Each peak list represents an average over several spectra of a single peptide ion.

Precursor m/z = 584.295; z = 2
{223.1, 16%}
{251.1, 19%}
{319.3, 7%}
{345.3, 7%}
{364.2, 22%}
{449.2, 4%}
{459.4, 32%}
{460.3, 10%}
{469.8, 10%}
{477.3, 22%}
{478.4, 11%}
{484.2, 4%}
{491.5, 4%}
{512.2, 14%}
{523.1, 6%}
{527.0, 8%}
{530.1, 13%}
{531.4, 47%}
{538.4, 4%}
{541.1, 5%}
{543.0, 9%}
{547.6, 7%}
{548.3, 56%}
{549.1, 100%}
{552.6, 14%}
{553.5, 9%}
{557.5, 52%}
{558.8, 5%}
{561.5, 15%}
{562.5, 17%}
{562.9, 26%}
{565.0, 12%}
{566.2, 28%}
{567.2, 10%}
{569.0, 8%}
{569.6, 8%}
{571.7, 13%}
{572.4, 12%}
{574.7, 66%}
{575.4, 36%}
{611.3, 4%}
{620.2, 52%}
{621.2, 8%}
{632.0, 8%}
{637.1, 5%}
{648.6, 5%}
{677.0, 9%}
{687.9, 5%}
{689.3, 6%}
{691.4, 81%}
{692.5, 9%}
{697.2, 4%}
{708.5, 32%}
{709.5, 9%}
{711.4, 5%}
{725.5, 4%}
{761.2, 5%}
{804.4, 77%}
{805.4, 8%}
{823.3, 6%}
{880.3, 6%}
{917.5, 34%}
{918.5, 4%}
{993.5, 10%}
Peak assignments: 345.3 = y3, 460.3 = y4, 620.2 = y5, 691.4 = y6, 804.4 = y7, 917.5 = y8, 459.4 = y8^2, 251.1 = b2, 364.2 = b3, 477.3 = b4, 548.3 = b5, 823.3 = b7, 880.3 = b8, 993.5 = b9, 223.1 = a2, 449.2 = a4, 575.4 = parent-H2O^2, 621.2 = y5 M+1, 692.5 = y6 M+1, 918.5 = y8 M+1
What it could be: {"SYILAC(cam)DGLR": "confident, 99%"}
PTMs: carbamidomethylation on C6 | Theoretical neutral mass: 1166.5754 Da | Source protein: Large ribosomal subunit protein uL2m (rml2, Q9Y7P4) | Species: Schizosaccharomyces pombe | Residues whose order the peaks leave open: S1-Y2

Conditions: Material from Schizosaccharomyces pombe was analysed. Peptide fragmentation: CID. Expect fragment mass errors of up to 0.5 m/z.